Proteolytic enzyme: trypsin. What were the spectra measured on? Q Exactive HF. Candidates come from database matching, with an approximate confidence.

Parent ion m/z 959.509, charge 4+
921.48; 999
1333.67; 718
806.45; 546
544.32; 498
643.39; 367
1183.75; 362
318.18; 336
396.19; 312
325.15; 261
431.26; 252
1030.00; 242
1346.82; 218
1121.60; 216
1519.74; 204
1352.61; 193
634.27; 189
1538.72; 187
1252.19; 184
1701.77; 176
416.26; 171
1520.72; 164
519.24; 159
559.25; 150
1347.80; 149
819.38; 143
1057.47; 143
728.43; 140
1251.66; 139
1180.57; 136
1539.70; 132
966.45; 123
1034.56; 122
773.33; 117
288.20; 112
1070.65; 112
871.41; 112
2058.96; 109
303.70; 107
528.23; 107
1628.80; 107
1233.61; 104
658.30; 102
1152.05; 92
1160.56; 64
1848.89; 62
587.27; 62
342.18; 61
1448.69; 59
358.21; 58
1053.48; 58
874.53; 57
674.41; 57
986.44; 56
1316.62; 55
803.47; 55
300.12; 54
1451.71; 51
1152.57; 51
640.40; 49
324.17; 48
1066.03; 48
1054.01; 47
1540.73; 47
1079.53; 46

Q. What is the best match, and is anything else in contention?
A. GLFLLTTKPVLYVANVDEDKVADPDSIDYVQQIR
Reliability: secure, 99%
Other contenders: none close

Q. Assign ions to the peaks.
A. 288.20 [y2], 300.12 [int PDS], 318.18 [b3], 416.26 [y3], 431.26 [b4], 528.23 [int PDSID], 544.32 [y4], 643.39 [y5], 728.43 [b7-H2O], 806.45 [y6], 874.53 [b8], 921.48 [y7], 1034.56 [y8], 1070.65 [b10], 1121.60 [y9], 1183.75 [b11], 1251.66 [b23(2+)], 1333.67 [y11], 1346.82 [b12], 1448.69 [y12], 1519.74 [y13]

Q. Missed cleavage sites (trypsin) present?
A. Missed after K20; count 1.

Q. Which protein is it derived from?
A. Ribosome-binding ATPase YchF (ychF, A0AAX1K1Y5), residues 198 to 231.

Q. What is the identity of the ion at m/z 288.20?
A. Ion y2 is the peak at m/z 288.20: the last 2 residues (IR), charge 1+.